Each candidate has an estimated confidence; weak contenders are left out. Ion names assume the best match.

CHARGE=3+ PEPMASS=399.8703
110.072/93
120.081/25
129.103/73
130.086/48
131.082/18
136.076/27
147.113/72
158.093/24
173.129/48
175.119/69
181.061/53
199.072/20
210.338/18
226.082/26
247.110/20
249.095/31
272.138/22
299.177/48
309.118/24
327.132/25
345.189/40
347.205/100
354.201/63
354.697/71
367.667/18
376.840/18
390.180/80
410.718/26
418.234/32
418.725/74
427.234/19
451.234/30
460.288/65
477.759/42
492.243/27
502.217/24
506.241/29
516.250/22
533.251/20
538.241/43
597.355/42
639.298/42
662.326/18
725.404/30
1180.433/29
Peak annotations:
| m/z | ion |
|---|---|
| 175.119 | y1 +R |
| 347.205 | y3 +TA |
| 460.288 | y4 +I |
| 299.177 | y5++ +H |
| 725.404 | y6 +Q |
| 427.234 | y7++ +Q |
| 477.759 | y8++ +T |
| 158.093 | y1-NH3 |
| 354.201 | y6-H2O++ |
| 354.697 | y6-NH3++ |
| 418.234 | y7-H2O++ |
| 418.725 | y7-NH3++ |
| 226.082 | b2-H2O |
| 327.132 | b3-H2O |
| 110.072 | Imm-H |
Suggested sequence: ENTQQHITAR (very strong)
Mods: none | Elemental formula: C48H80N18O18 | Calculated monoisotopic mass: 1196.5898 Da | Mass error: -0.6 ppm | Bonds covered: 7 of 9 | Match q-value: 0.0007 | Protein: Cathepsin G (CTSG, P08311) | Precursor neutral mass: 1196.589 Da | Residues whose order the peaks leave open: E1-N2, T8-A9

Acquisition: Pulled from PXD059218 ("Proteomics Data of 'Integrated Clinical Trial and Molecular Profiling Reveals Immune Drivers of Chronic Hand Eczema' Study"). The sample comes from Homo sapiens. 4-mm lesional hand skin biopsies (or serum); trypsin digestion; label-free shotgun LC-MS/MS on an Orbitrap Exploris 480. Sample conditions: material: skin. The digesting enzyme was trypsin. Acquired on Orbitrap Exploris 480 with HCD.